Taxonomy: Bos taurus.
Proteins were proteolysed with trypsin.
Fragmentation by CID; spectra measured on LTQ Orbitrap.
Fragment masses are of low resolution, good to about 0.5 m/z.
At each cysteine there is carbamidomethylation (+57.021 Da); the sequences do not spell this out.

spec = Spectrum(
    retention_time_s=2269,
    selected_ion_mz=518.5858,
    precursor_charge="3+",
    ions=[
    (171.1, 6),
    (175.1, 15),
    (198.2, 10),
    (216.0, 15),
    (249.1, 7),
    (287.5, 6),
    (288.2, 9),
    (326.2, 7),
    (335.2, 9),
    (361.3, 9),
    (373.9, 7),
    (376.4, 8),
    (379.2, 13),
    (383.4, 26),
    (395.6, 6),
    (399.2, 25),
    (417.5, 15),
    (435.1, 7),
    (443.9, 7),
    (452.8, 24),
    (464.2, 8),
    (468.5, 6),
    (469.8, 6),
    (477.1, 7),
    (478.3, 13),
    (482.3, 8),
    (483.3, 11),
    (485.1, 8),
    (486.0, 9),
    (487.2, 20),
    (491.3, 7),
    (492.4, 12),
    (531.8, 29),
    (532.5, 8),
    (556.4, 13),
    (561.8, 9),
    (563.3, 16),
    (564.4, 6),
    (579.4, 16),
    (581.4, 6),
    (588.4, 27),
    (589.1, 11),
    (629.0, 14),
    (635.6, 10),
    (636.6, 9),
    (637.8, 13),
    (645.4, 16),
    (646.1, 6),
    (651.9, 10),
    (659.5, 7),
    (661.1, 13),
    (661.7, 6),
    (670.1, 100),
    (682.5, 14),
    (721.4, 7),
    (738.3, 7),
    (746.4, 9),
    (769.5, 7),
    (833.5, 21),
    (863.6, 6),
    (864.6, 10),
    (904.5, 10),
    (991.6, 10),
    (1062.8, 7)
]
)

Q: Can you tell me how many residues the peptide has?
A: Peptide length = 14 residues.

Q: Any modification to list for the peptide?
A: Affirmative: oxidation on M10.

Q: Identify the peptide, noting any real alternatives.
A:
- SKYLASASTM[Oxidation]DHAR (0.98)

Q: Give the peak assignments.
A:
175.1: y1
198.2: b2-H2O
216.0: b2
361.3: b7++ or b3-H2O
373.9: y6++
379.2: b3
383.4: y3
417.5: y7++
452.8: y8++
492.4: b4
531.8: y10++
563.3: b5
564.4: b5 M+1
588.4: y11++
645.4: y5
670.1: y12++
721.4: b7
746.4: y6
833.5: y7
904.5: y8
991.6: y9

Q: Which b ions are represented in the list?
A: b2, b3, b4, b5 and b7.

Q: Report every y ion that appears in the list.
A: y1, y3, y5, y6, y7, y8, y9, y10, y11 and y12.